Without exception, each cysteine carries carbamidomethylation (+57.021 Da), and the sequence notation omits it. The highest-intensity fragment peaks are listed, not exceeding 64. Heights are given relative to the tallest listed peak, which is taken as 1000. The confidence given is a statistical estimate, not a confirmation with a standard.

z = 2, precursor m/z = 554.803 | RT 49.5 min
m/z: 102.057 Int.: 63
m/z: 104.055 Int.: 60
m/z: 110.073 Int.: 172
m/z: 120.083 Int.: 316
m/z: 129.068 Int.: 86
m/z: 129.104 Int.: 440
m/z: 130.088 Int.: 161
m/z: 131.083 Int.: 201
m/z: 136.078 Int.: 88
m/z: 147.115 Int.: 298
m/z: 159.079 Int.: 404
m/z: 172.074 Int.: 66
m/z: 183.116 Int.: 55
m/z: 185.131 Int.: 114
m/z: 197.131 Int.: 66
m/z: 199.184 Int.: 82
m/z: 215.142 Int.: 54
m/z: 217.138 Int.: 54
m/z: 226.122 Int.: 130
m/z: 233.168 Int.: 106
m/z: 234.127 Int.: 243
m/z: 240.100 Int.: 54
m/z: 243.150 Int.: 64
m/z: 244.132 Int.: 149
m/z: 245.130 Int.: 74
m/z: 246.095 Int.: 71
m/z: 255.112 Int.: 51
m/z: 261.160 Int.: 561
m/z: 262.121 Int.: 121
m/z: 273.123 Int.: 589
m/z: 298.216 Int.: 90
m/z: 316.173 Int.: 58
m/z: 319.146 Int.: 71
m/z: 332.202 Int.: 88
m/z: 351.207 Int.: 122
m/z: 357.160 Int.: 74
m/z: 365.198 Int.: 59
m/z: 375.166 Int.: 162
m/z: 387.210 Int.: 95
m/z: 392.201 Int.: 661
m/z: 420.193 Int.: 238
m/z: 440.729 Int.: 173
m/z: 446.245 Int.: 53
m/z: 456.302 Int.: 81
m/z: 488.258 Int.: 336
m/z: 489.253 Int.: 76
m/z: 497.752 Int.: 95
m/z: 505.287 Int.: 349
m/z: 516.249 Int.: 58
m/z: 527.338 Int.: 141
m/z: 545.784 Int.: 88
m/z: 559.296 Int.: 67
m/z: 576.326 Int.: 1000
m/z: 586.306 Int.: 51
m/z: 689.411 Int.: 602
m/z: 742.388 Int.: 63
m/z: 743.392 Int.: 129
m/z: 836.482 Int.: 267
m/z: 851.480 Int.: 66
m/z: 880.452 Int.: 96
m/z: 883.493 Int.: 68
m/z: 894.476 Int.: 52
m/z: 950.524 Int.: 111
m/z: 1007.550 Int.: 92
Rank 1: TGNFIALMNK
Match confidence: 0.99
PTMs: none | Calculated mass: 1107.5747 Da | Explained intensity: 76% | Backbone bonds with an ion: 9 of 9 | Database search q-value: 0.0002 | Protein: Z1 domain-containing protein (MX635_10170, A0AAW8RBB1) | Species: Carnobacterium divergens | Observed mass: 1107.591 Da | Residues whose order the peaks leave open: none
Annotation: 147.115 [y1 +K], 261.160 [y2 +N], 392.201 [y3 +M], 505.287 [y4 +L], 576.326 [y5 +A], 689.411 [y6 +I], 836.482 [y7 +F], 950.524 [y8 +N], 1007.550 [y9 +G], 159.079 [b2 +TG], 273.123 [b3 +N], 420.193 [b4 +F], 129.104 [y1-H2O], 130.088 [y1-NH3], 243.150 [y2-H2O], 244.132 [y2-NH3], 488.258 [y4-NH3], 559.296 [y5-NH3], 255.112 [b3-H2O], 516.249 [b5-NH3], 586.306 [b6-H2O], 131.083 [a2], 245.130 [a3], 172.074 [int GN], 185.131 [int IA], 234.127 [int NF-CO], 246.095 [int MN], 262.121 [int NF], 298.216 [int IAL], 316.173 [int ALM], 319.146 [int GNF], 332.202 [int FIA], 446.245 [int NFIA], 104.055 [imm. M], 120.083 [imm. F]

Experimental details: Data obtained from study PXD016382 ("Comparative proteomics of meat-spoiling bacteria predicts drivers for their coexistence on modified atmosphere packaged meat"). Experimental condition: material: bacterial cells; medium: meat simulation medium; time: exponential growth phase. Protein digestion was performed with trypsin. The instrument in this experiment was Q Exactive HF-X; ions were fragmented by HCD.